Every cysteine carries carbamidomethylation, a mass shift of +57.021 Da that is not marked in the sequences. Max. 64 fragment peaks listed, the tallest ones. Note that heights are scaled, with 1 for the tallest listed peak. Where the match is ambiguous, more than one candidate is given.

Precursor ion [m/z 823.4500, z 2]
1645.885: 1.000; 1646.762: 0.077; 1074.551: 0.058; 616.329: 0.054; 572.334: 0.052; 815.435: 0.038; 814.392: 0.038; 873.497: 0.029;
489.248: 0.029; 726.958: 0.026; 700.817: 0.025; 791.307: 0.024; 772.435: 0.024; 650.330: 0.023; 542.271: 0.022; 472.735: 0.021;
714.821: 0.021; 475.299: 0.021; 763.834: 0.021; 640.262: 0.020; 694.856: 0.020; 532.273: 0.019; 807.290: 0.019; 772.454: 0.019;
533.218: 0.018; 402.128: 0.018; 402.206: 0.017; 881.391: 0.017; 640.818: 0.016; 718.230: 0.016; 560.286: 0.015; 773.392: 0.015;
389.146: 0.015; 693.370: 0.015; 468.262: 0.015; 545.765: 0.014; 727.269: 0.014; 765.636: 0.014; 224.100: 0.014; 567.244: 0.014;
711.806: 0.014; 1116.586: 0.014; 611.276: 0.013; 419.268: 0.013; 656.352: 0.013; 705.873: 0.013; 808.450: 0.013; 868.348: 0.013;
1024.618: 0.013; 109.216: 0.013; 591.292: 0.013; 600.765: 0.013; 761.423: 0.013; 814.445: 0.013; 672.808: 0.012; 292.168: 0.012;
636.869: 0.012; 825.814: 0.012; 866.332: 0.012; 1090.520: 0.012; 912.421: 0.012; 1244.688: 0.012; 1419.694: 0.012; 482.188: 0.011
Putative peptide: KICSANVTSLPGSIAK
Assignment confidence: 90%
PTMs: only the fixed ones | Theoretical neutral mass: 1644.8869 Da | Precursor mass error: -0.9 ppm | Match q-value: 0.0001 | Source protein: Complement C3-like (LOC116042833, A0A8C9X1I5) | Residues: 1146-1161 | Neutral mass: 1644.885 Da | Order taken from the database: K1-C3, N6-V7, S9-L10, P11-K16
Peaks accounted for: 472.74 = b9-NH3^2, 489.25 = b4, 542.27 = b5-H2O, 560.29 = b5, 572.33 = y6, 705.87 = b14-H2O^2, 772.45 = y8, 773.39 = b7, 814.45 = precursor-H2O^2, 873.50 = y9, 1074.55 = b10, 1244.69 = y13, 1645.89 = precursor

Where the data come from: Digest: trypsin. The peptides were measured on timsTOF Pro.